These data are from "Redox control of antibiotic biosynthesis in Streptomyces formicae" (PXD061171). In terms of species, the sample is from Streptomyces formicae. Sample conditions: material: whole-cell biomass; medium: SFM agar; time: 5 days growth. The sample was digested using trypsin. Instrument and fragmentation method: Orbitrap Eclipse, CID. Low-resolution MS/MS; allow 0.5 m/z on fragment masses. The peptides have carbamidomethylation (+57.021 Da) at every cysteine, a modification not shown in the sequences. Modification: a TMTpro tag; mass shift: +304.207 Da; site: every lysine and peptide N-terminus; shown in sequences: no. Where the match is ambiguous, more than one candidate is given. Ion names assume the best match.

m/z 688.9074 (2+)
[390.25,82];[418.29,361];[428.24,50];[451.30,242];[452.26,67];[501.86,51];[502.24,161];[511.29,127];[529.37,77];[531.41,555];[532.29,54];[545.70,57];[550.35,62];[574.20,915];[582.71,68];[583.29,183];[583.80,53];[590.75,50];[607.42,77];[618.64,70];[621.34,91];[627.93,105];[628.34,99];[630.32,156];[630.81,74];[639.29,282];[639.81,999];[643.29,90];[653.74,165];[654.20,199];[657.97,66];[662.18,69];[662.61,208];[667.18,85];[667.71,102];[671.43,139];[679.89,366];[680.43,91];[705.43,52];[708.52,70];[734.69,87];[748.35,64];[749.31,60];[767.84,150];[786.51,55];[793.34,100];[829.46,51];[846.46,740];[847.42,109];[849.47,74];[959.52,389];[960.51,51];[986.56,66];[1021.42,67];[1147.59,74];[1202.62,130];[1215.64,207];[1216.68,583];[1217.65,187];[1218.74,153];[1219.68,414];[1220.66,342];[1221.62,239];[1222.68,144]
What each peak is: 846.46 y(8), 959.52 y(9), 418.29 b(1), 531.41 b(2), 628.34 b(3), 786.51 b(5), 986.56 b(7), 1202.62 b(9), 829.46 y(8)-NH3, 390.25 a(1), 679.89 precursor-H2O++, 532.29 b(2) isotope, 847.42 y(8) isotope, 960.51 y(9) isotope
Best match: LLPGTSLSER
Assignment confidence: very high
Modified residues: only the fixed ones; Share of listed intensity explained: 27%; Stretches of unproven order: G4-T5, S6-L7, S8-E9